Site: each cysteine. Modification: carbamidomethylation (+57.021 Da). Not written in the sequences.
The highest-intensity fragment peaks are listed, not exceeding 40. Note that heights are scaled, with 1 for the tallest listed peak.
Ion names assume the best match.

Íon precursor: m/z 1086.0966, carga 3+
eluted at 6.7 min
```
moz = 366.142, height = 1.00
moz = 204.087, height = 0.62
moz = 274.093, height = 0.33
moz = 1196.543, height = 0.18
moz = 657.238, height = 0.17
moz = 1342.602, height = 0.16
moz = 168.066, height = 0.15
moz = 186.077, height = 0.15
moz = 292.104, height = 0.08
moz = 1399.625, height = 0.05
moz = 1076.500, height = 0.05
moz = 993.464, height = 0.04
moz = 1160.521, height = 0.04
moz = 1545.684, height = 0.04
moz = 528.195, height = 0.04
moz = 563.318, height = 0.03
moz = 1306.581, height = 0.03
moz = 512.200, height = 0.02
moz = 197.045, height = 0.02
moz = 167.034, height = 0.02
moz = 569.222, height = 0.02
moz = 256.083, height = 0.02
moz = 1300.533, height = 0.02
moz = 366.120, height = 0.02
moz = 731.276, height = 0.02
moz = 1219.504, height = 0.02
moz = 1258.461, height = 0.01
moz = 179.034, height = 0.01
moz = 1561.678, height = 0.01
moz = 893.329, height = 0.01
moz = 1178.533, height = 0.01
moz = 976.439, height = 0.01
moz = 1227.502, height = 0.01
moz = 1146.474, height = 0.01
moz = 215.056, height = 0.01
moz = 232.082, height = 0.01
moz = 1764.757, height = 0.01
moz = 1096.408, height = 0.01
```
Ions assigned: no assignments
Candidate sequences: unidentified
Precursor neutral mass: 3255.268 Da

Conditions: Organism(s): Homo sapiens. Sample details: material: blood plasma IgG; clinical group: healthy control. Cleaved with trypsin. The spectra come from Orbitrap Fusion Lumos, and fragmentation was by HCD.